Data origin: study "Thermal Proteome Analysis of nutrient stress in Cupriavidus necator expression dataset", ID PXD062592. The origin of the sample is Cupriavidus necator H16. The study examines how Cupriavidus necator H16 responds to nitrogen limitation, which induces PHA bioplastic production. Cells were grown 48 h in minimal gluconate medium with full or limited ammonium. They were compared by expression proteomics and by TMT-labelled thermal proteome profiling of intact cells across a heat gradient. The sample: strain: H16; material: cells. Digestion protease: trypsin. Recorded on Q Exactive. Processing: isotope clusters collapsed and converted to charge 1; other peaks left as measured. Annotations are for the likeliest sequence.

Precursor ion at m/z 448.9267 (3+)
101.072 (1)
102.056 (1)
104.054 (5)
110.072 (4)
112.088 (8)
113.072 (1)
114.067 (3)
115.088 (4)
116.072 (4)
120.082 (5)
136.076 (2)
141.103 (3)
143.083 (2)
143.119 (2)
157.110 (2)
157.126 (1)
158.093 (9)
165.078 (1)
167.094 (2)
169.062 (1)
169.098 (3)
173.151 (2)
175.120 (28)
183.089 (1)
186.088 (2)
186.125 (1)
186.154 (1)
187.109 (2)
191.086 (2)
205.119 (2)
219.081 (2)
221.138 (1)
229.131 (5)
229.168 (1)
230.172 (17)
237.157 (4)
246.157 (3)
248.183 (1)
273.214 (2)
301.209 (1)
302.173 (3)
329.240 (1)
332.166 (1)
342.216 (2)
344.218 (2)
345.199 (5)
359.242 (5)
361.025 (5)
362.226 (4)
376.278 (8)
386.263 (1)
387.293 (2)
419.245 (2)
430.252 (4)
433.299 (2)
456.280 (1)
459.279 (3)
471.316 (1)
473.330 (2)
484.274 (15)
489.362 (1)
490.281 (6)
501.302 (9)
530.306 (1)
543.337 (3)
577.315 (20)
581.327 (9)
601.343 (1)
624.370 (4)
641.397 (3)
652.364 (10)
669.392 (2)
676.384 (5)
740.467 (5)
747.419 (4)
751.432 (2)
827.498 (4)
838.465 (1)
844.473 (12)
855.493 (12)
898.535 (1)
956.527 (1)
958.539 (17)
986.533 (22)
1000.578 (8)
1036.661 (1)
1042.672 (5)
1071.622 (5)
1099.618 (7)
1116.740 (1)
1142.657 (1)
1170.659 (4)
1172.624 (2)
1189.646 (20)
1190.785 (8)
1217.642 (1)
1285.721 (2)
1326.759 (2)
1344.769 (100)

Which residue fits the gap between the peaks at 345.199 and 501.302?
Taking the difference yields 156.103, in agreement with arginine (R), residue mass 156.101.

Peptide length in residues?
The peptide is 10 residues long.

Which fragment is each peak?
y1 +R at 175.12, y2 +A at 246.16, y3 +I at 359.24, y4 +M at 490.28, y5 +S at 577.32, y6 +V at 676.38, y7 +A at 747.42, y8 +P at 844.47, y9 +R at 1000.58, b1 +(tmt)-D at 345.20, b2 +R at 501.30, b4 +PA at 669.39, b6 +VS at 855.49, b7 +M at 986.53, b8 +I at 1099.62, b9 +A at 1170.66, y1-18 at 157.11, y1-17 at 158.09, y2-17 at 229.13, y3-17 at 342.22, b2-17 at 484.27, b3-17 at 581.33, b4-17 at 652.36, b5-17 at 751.43, b6-17 at 838.47, b6-18^2 at 419.25, a4 at 641.40, a6 at 827.50, a7 at 958.54, a8 at 1071.62, a9 at 1142.66, precursor at 1344.77, internal-SMI at 332.17, immonium M at 104.05, immonium R-17 at 112.09, whole tag at 230.17

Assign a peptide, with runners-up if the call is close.
(tmt)-DRPAVSMIAR
Reliability: firm, 99%

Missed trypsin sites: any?
None.

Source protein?
Cysteine synthase (cysK1, Q0KDG7), residues 48 to 57.

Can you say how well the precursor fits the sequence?
We calculate m/z 448.9255, so the error is +2.7 ppm.

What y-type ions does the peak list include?
y1, y2, y3, y4, y5, y6, y7, y8 and y9.